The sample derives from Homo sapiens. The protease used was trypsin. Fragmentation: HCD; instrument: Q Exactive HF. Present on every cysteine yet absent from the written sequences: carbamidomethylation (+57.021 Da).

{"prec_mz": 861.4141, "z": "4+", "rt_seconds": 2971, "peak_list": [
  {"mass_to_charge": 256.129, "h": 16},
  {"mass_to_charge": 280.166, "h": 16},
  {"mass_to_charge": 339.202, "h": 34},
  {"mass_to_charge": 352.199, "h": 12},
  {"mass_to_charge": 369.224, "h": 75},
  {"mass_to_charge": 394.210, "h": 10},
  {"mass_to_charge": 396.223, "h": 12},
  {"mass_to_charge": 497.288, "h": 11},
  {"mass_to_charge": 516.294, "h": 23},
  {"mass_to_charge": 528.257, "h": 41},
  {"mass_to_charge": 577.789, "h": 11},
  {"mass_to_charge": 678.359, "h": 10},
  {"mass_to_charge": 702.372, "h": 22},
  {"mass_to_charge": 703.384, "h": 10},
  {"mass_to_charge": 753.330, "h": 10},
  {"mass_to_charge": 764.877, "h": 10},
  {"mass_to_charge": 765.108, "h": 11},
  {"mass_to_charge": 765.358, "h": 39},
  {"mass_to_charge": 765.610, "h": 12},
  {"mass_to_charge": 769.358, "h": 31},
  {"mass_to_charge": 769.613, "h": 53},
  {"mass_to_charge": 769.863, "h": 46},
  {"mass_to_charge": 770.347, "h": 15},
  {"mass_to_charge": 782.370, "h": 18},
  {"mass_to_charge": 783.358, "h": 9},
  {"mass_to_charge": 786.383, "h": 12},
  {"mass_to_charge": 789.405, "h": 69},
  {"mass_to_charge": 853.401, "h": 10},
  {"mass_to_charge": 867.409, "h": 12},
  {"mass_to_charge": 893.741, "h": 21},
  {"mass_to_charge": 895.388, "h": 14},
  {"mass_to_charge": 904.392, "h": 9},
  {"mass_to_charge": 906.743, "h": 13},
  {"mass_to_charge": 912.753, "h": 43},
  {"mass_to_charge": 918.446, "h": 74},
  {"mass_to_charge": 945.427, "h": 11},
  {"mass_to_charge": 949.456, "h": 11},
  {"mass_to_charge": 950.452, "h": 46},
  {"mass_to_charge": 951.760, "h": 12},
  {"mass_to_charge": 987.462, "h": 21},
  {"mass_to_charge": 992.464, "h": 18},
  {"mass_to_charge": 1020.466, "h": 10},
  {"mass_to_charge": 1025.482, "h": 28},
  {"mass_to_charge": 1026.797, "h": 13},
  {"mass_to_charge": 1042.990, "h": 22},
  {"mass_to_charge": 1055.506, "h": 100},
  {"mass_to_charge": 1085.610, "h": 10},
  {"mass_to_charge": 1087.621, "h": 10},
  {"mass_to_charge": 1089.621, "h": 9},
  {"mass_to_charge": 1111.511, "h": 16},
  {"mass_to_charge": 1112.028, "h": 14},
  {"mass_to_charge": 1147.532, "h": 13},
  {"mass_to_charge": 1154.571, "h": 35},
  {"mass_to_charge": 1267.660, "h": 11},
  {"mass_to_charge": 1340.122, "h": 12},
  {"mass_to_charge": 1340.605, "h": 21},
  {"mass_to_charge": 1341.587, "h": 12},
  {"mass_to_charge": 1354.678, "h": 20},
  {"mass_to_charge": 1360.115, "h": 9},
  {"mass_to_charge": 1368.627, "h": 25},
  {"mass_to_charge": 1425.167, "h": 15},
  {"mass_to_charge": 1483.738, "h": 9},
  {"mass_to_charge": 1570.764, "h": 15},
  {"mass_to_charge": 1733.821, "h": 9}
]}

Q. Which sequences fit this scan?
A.
1) LSPAPQLGPSSDAHTSYYSESLVHESWFPPR	0.99

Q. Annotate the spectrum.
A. int SPA 256.13 | b_3-H2O 280.17 | int PQL 339.20 | y_3-NH3 352.20 | y_3 369.22 | int PAPQ 394.21 | int PQLG 396.22 | y_4 516.29 | y_8 2+ 528.26 | y_9 2+ 577.79 | y_5 702.37 | b_16-H2O 2+ 764.88 | b_16-NH3 2+ 765.36 | y_6 789.41 | y_14 2+ 867.41 | y_23 3+ 893.74 | y_24 3+ 912.75 | y_7 918.45 | y_25 3+ 950.45 | y_16 2+ 992.46 | b_28 3+ 1025.48 | y_17 2+ 1042.99 | y_8 1055.51 | y_18 2+ 1111.51 | y_9 1154.57 | y_10 1267.66 | y_23 2+ 1340.12 | y_11 1354.68 | y_24-NH3 2+ 1360.12 | y_24 2+ 1368.63 | y_25 2+ 1425.17 | y_12 1483.74 | y_13 1570.76 | y_14 1733.82

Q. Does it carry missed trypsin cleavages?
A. None present.

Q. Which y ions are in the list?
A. y3, y4, y5, y6, y7, y8, y9, y10, y11, y12, y13, y14, y16, y17, y18, y23, y24 and y25.

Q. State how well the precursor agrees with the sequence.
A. The mass error is +0.2 ppm, as the calculated m/z is 861.4139.